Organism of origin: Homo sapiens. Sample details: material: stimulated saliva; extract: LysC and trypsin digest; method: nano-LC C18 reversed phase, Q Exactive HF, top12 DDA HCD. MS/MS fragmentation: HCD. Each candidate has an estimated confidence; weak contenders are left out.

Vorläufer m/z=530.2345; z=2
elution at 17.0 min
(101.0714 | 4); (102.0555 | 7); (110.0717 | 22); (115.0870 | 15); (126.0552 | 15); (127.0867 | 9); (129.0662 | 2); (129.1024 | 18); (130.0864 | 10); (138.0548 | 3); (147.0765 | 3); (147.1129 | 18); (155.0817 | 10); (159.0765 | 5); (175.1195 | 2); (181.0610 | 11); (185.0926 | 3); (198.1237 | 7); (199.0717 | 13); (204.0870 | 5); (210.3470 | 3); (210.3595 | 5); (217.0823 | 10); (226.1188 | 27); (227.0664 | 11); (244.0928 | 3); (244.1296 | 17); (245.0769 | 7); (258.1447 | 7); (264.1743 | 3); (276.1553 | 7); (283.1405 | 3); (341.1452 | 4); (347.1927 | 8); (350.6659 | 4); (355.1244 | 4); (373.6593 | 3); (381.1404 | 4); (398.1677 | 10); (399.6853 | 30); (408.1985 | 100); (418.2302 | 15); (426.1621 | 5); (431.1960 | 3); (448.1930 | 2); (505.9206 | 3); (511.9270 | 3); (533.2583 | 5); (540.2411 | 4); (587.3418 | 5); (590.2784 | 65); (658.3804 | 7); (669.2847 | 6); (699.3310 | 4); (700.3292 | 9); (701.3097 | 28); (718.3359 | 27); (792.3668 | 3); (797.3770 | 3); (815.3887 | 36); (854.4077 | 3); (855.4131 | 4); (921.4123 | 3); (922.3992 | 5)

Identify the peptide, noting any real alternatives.
EDPQGDAAQ(deam)K, 99%

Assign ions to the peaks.
y8^2 (408.1985) | y6 (590.2784) | y8 (815.3887) | y8-NH3^2 (399.6853) | y7-NH3 (701.3097) | internal-PQ (226.1188) | y7 (718.3359) | y1-H2O (129.1024) | y1 (147.1129) | y4 (418.2302) | b2-H2O (227.0664) | internal-DPQG (398.1677) | y1-NH3 (130.0864) | a2 (217.0823) | y7-H2O (700.3292) | y3 (347.1927) | y2 (276.1553) | internal-PQ-CO (198.1237) | y2-H2O (258.1447) | a1 (102.0555) | b2 (245.0769) | y5 (533.2583) | imm. Q (101.0714) | internal-DPQ (341.1452) | y7-H2O^2 (350.6659) | internal-PQGDAA (540.2411) | internal-PQG (283.1405) | y8-H2O (797.3770) | internal-GDA (244.0928)

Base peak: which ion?
The ion y8^2 gives the peak at m/z 408.1985; it corresponds to the last 8 residues (PQGDAAQK), charge 2+.

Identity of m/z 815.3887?
The signal at m/z 815.3887 corresponds to y8, namely the last 8 residues (PQGDAAQK), charge 1+.

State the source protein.
Alpha-1-antitrypsin (SERPINA1, P01009), residues 25 to 34.

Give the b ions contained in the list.
b2.